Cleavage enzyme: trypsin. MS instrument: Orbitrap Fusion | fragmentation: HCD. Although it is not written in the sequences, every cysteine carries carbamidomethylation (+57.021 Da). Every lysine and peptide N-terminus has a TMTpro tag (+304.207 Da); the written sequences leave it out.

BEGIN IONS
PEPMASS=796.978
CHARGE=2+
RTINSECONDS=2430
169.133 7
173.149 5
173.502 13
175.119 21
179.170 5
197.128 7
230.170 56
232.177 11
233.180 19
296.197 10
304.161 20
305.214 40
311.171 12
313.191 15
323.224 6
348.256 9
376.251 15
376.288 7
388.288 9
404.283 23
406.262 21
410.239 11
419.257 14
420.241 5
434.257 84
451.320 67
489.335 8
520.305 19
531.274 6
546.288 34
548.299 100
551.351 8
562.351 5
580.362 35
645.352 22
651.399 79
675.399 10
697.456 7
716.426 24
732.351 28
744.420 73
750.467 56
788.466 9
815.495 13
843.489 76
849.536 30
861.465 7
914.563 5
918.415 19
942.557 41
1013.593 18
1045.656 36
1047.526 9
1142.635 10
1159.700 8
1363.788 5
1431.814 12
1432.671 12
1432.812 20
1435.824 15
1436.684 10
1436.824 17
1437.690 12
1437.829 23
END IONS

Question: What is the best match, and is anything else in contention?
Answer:
1) ENPVVVAEK [99%]

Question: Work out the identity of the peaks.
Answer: 169.133 [internal PV-CO]; 197.128 [internal PV]; 296.197 [internal PVV]; 305.214 [tag ion]; 311.171 [internal NPV]; 406.262 [a1]; 410.239 [internal NPVV]; 434.257 [b1]; 451.320 [y1]; 520.305 [a2]; 531.274 [b2-NH3]; 548.299 [b2]; 562.351 [y2-H2O]; 580.362 [y2]; 645.352 [b3]; 651.399 [y3]; 716.426 [a4]; 744.420 [b4]; 750.467 [y4]; 788.466 [precursor-NH3^2]; 815.495 [a5]; 843.489 [b5]; 849.536 [y5]; 914.563 [a6]; 942.557 [b6]; 1013.593 [b7]; 1045.656 [y7]; 1142.635 [b8]; 1159.700 [y8]